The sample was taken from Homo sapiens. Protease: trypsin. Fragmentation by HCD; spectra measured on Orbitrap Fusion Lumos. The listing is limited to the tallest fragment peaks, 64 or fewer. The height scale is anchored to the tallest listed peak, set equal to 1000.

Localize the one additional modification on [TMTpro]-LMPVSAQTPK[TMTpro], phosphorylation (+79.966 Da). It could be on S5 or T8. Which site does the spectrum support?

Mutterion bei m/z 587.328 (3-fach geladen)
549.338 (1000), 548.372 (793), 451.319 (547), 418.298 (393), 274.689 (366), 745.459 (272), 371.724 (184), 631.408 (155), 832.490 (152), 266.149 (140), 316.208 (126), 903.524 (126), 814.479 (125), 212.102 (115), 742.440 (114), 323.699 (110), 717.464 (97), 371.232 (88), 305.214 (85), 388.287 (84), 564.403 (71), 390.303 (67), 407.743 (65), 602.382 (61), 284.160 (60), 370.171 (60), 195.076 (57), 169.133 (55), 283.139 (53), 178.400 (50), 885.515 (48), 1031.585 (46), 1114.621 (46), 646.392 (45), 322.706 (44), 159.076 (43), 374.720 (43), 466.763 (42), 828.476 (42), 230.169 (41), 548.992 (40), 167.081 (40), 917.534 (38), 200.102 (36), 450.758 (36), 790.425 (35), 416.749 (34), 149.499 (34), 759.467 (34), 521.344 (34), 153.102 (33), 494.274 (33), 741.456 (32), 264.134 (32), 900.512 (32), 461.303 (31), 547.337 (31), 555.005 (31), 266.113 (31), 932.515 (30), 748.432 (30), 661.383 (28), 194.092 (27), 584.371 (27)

It sits on T8: [TMTpro]-LMPVSAQT[Phospho]PK[TMTpro]. Putting the modification on T8 matches b(5) at 832.490, b(6) at 903.524 and b(7) at 1031.585; putting it on S5 does not.

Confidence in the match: very strong, 99%
Assigned peaks:
int SA	159.076
int AQ	200.102
int PVS-H2O	266.149
y(2)++	274.689
int PVS	284.160
tag ion	305.214
y(3)-H3PO4++	316.208
a(1)	390.303
b(1)	418.298
y(1)	451.319
a(2)	521.344
y(2)	548.372
b(2)	549.338
y(3)-H3PO4	631.408
b(3)	646.392
a(4)	717.464
b(4)	745.459
y(4)-H3PO4	759.467
b(5)-H2O	814.479
b(5)	832.490
b(6)-H2O	885.515
b(6)	903.524
y(6)-H3PO4	917.534
b(7)	1031.585
b(8)-H3PO4	1114.621